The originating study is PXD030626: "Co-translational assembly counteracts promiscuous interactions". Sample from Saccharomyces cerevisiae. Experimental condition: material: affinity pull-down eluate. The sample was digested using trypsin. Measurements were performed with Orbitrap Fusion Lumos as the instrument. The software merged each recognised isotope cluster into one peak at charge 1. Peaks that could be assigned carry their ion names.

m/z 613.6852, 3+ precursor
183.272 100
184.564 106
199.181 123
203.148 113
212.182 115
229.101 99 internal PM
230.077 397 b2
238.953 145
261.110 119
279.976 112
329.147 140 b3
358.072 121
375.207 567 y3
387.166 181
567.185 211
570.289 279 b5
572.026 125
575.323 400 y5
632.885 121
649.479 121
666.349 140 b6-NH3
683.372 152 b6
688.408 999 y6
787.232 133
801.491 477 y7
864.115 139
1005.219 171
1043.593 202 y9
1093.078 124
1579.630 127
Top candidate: DNVQLLINQLLSLPMK [0.99]
Modified residues: none
Formula: C82H143N21O24S
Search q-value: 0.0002
From protein: Regulator of ribosome biosynthesis (RRS1, Q08746)
Residues: 56-71
Order not shown by the fragments: D1-N2, Q4-L5, N8-Q9, S12-L13, P14-K16